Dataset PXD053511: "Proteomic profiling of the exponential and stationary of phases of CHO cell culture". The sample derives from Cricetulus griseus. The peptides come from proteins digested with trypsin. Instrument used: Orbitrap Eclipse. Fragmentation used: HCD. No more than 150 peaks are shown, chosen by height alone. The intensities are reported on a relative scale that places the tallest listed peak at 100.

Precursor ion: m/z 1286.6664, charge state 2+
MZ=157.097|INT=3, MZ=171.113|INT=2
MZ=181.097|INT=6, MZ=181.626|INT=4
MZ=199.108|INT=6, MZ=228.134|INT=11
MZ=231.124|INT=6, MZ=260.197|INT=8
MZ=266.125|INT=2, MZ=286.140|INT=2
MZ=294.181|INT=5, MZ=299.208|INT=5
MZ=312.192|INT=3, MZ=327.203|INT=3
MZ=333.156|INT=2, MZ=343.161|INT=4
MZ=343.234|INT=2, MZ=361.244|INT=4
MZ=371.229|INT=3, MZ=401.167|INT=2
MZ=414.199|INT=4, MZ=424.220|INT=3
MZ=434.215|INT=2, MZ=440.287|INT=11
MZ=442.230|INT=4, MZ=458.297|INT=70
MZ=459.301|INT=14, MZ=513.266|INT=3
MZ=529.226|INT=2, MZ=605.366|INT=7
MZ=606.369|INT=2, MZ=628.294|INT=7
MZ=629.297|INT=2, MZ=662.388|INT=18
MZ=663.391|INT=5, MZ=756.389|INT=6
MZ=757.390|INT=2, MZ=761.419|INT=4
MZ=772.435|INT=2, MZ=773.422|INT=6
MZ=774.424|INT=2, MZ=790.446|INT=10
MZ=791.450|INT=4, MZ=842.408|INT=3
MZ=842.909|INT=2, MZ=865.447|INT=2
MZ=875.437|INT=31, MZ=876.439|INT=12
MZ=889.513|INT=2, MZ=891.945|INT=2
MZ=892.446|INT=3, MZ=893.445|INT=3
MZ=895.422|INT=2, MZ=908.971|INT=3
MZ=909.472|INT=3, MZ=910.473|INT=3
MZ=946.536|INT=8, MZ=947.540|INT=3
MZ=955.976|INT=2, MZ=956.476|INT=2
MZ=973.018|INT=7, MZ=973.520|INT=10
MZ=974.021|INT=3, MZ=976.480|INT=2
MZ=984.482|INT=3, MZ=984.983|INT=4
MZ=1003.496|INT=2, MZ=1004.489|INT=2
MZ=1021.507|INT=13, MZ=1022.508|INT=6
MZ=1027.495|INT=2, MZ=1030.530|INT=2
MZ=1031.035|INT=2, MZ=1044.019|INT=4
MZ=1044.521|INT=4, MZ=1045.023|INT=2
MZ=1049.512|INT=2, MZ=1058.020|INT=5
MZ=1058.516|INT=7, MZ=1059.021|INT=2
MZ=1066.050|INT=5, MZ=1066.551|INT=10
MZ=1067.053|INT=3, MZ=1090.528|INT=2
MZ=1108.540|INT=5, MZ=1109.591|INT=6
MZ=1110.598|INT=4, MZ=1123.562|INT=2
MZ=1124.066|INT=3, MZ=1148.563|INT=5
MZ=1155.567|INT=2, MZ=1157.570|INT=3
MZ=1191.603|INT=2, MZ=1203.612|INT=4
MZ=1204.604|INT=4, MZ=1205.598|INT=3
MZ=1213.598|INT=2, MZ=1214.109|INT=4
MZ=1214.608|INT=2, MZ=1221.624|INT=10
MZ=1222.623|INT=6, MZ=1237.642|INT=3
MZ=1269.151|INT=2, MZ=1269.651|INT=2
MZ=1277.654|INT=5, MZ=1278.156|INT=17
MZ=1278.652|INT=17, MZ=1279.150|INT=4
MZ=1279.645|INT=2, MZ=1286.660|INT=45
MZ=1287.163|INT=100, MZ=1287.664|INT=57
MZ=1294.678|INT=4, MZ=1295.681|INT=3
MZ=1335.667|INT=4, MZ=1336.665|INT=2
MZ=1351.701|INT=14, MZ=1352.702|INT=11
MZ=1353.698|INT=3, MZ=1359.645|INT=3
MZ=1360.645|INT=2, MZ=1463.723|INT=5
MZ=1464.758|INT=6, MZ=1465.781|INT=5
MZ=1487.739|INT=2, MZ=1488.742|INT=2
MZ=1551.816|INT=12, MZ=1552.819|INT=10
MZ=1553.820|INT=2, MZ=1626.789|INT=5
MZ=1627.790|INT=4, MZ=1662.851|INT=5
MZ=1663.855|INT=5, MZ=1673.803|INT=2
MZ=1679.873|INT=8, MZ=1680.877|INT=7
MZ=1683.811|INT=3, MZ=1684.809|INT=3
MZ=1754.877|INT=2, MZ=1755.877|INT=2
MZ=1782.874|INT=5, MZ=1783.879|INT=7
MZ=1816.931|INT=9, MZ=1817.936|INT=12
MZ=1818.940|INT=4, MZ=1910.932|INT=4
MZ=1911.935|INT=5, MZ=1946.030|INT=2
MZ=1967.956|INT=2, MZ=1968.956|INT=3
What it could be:
* VGAVDADKHQSLGGQYGVQGFPTIK, 99%
PTMs: none; Monoisotopic mass: 2571.3082 Da; Source protein: Protein disulfide-isomerase A6 (Pdia6, A0A8C2MCQ6); Position in protein: 83-107; Order not shown by the fragments: V1-G2
Ions assigned:
157.097	b2
171.113	internal-AV
181.097	internal-PT-H2O
199.108	internal-PT
228.134	b3
260.197	y2
266.125	internal-HQ
286.140	internal-AVD
294.181	internal-PTI-H2O
299.208	a4
312.192	internal-PTI
327.203	b4
333.156	internal-QGF
343.161	internal-GAVD
343.234	y3-H2O
361.244	y3
401.167	internal-VDAD
424.220	b5-H2O
440.287	y4-H2O
442.230	b5
458.297	y4
459.301	y4 M+1
513.266	b6
605.366	y5
606.369	y5 M+1
628.294	b7
629.297	b7 M+1
662.388	y6
663.391	y6 M+1
756.389	b8
757.390	b8 M+1
772.435	y7-H2O
773.422	y7-NH3
774.424	y7-NH3 M+1
790.446	y7
791.450	y7 M+1
842.408	b17^2
842.909	b17^2 M+1
875.437	b9-H2O
876.439	b9-H2O M+1
889.513	y8
891.945	b18^2
892.446	b18^2 M+1
908.971	y17^2
909.472	y17^2 M+1
946.536	y9
947.540	y9 M+1
955.976	b19^2
956.476	b19^2 M+1
973.018	y18^2
973.520	y18^2 M+1
974.021	y18^2 M+2
984.482	b20^2
984.983	b20^2 M+1
1003.496	b10-H2O
1021.507	b10
1022.508	b10 M+1
1030.530	y19^2
1031.035	y19^2 M+1
1049.512	b21-NH3^2
1058.020	b21^2
1058.516	b21^2 M+1
1059.021	b21^2 M+2
1066.050	y20^2
1066.551	y20^2 M+1
1067.053	y20^2 M+2
1090.528	b11-H2O
1108.540	b11
1109.591	y10
1110.598	y10 M+1
1123.562	y21^2
1124.066	y21^2 M+1
1148.563	b23-NH3^2
1203.612	b12-H2O
1213.598	b24^2
1214.109	b24^2 M+1
1214.608	b24^2 M+2
1221.624	b12
1222.623	b12 M+1
1277.654	parent-H2O^2
1278.156	parent-NH3^2
1278.652	parent-NH3^2 M+1
1279.150	parent-NH3^2 M+2
1279.645	parent-NH3^2 M+3
1286.660	parent^2
1287.163	parent^2 M+1
1287.664	parent^2 M+2
1294.678	y12
1295.681	y12 M+1
1335.667	b14
1336.665	b14 M+1
1351.701	y13
1352.702	y13 M+1
1353.698	y13 M+2
1463.723	b15
1551.816	y15
1552.819	y15 M+1
1553.820	y15 M+2
1626.789	b16
1627.790	b16 M+1
1662.851	y16-NH3
1663.855	y16-NH3 M+1
1679.873	y16
1680.877	y16 M+1
1683.811	b17
1684.809	b17 M+1
1754.877	a18
1755.877	a18 M+1
1782.874	b18
1783.879	b18 M+1
1816.931	y17
1817.936	y17 M+1
1818.940	y17 M+2
1910.932	b19
1911.935	b19 M+1
1967.956	b20
1968.956	b20 M+1